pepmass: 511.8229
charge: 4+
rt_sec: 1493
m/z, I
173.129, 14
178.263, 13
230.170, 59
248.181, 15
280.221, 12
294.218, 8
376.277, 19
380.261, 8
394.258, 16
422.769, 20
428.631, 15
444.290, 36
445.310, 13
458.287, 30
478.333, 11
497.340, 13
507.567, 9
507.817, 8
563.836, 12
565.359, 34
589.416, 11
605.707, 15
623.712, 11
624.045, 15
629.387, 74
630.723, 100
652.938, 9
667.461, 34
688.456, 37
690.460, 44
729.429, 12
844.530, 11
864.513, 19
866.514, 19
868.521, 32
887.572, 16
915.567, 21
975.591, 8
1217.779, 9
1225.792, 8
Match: (tmt)-K(tmt)AEGAPNQGK(tmt)K(tmt)
Estimated probability: 0.99
Elemental formula: C79[13C]16H162N20[15N]4O24; Precursor mass error: +0.6 ppm; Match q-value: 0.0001; Residues whose order the peaks leave open: A2-E3, P6-N7, Q8-K10
Annotated peaks: y8 2+ at 629.387, tag ion at 230.170, y6 2+ at 565.359, b5 2+ at 458.287, b5 at 915.567, b4 2+ at 422.769, y1 at 376.277, a5 at 887.572, b3 2+ at 394.258, y10 2+ at 729.429, b7 2+ at 563.836, b4 at 844.530, parent-NH3 4+ at 507.567, b1 2+ at 294.218, parent-NH3 4+ iso1 at 507.817

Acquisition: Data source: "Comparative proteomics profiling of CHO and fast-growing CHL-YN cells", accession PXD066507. The sample was taken from Cricetulus griseus. Sample conditions: tmt channels: CHO-K1-IgG cells, CHL-YN-IgG cells, lung tissue (triplicates); fraction: 24. enzyme=trypsin. Tandem mass spectra were obtained on Orbitrap Fusion Lumos by means of HCD fragmentation.